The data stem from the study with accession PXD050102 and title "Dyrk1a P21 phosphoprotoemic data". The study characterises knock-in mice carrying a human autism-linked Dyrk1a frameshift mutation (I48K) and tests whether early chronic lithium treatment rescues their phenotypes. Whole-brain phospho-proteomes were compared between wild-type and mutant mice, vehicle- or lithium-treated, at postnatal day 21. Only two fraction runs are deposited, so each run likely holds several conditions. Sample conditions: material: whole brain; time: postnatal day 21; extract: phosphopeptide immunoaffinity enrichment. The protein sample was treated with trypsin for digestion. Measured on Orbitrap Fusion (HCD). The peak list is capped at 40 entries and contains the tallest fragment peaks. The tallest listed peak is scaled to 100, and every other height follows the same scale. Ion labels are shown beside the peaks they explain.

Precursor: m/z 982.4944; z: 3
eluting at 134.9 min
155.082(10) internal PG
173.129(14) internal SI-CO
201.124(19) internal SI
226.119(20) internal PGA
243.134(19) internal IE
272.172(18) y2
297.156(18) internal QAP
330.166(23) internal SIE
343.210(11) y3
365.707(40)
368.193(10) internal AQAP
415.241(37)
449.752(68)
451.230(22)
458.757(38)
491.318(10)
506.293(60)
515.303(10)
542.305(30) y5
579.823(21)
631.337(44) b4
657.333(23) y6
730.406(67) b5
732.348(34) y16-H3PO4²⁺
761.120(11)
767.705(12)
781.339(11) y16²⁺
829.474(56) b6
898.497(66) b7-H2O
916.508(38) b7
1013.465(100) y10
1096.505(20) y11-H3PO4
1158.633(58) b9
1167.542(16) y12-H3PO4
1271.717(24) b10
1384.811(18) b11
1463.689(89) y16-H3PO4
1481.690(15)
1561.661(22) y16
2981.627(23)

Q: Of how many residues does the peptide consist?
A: 27 residues in total.

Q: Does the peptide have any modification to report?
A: Yes, it bears a TMTpro tag on the N-terminus and phosphorylation on T17.

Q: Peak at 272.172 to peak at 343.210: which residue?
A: Subtraction gives 71.038, which matches the residue mass of alanine (A) (71.037).

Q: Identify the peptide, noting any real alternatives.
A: [+304.2071]-GPGDVVSIEILPGAAAT[+79.9663]PSGDDAQAPR
How sure: 0.98
Could also be: n/a

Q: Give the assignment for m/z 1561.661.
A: The peak at m/z 1561.661 is y16: the last 16 residues (PGAAATPSGDDAQAPR), charge 1+.

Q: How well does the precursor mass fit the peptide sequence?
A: The error is +3.7 ppm relative to the theoretical m/z of 982.4907.